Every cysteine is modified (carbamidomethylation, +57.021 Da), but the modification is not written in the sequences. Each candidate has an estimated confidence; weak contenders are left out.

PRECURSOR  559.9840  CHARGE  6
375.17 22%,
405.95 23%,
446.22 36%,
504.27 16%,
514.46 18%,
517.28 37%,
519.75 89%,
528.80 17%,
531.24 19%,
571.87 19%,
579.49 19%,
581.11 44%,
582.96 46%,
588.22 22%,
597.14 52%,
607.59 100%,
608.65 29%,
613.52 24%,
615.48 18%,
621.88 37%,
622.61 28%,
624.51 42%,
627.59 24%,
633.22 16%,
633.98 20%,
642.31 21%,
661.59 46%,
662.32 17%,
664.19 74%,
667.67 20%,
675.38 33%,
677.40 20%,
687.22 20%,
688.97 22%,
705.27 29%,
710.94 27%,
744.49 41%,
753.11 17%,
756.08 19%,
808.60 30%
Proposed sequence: DESRRKWGGGIMGGKTQALLAKRAKAAAATVR (probable)
Modifications: none; Formula: C143H248N50O41S; Cleavages seen: 9 of 31; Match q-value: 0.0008; Source protein: Large ribosomal subunit protein eL8 (rpl8, O13672); Protein's organism: Schizosaccharomyces pombe; Observed mass: 3353.860 Da; Specificity: one end was not made by the enzyme; Residues whose order the peaks leave open: D1-I11, T16-L20, A21-A26, T30-R32
Ion assignments: 375.17 -> y3; 446.22 -> y4; 517.28 -> y5; 588.22 -> y6; 607.59 -> y12++; 621.88 -> b11++; 642.31 -> y7-NH3 or y19+++; 661.59 -> y20+++; 705.27 -> y21+++; 744.49 -> b14++; 808.60 -> b15++

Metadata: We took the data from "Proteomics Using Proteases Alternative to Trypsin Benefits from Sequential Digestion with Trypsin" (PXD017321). The origin of the sample is Schizosaccharomyces pombe OY26. Sample conditions: strain: oy26; material: whole cell lysate; extract: in-gel digest with AspN. Proteins were cut into peptides with Asp-N. Tandem mass spectra were obtained on LTQ Orbitrap Elite by means of CID fragmentation. Low-resolution MS/MS; allow 0.5 m/z on fragment masses.